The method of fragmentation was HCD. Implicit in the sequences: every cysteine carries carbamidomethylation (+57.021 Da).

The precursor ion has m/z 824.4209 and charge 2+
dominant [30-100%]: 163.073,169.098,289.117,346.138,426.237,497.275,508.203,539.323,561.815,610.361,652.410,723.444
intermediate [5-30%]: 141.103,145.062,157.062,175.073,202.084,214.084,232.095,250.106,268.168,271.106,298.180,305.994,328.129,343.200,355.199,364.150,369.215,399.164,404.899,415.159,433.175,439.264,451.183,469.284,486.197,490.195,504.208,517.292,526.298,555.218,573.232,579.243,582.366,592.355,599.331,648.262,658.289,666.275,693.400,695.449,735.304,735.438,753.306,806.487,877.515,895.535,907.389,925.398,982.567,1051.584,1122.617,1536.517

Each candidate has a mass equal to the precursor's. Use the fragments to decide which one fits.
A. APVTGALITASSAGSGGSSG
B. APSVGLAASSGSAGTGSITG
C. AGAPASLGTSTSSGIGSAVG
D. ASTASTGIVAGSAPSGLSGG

The answer is APVTGALITASSAGSGGSSG, option A.

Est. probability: 99%
Interpreted peaks: 141.103 -> a2, 145.062 -> y2-H2O, 157.062 -> int SS-H2O, 163.073 -> y2, 169.098 -> b2, 175.073 -> int SS, 202.084 -> int GSG, 232.095 -> y3-H2O, 250.106 -> y3, 268.168 -> b3, 289.117 -> y4-H2O, 298.180 -> int PVT, 343.200 -> int TGAL, 346.138 -> y5-H2O, 355.199 -> int PVTG, 364.150 -> y5, 369.215 -> b4, 426.237 -> b5, 433.175 -> y6-H2O, 451.183 -> y6, 469.284 -> a6, 490.195 -> y7-H2O, 497.275 -> b6, 508.203 -> y7, 539.323 -> int PVTGAL, 579.243 -> y8, 582.366 -> a7, 592.355 -> b7-H2O, 610.361 -> b7, 648.262 -> y9-H2O, 666.275 -> y9, 695.449 -> a8, 723.444 -> b8, 735.304 -> y10-H2O, 753.306 -> y10, 806.487 -> b9-H2O, 877.515 -> b10-H2O, 895.535 -> b10, 907.389 -> y12-H2O, 925.398 -> y12, 982.567 -> b11, 1051.584 -> b12-H2O, 1122.617 -> b13-H2O